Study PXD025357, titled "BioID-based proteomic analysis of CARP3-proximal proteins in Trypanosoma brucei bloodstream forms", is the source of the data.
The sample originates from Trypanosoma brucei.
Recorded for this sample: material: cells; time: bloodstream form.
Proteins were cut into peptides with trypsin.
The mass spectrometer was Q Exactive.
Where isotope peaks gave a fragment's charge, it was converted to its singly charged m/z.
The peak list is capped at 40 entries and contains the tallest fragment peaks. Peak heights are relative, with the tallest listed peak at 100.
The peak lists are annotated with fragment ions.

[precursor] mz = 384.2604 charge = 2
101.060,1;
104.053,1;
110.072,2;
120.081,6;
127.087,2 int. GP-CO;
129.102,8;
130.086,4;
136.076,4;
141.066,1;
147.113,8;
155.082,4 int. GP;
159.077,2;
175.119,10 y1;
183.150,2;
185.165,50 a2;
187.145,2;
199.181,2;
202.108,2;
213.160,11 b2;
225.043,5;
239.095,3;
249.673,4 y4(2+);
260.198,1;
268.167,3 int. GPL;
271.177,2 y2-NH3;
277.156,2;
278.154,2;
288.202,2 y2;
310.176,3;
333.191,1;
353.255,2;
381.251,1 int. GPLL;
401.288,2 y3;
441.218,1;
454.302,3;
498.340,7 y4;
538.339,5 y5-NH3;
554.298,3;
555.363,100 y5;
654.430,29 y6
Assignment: IVGPLLR, probability 0.95
PTMs: none; Molecular formula: C36H66N10O8; Theoretical neutral mass: 766.5065 Da; Mass error: -0.3 ppm; Backbone bonds with an ion: 6 of 6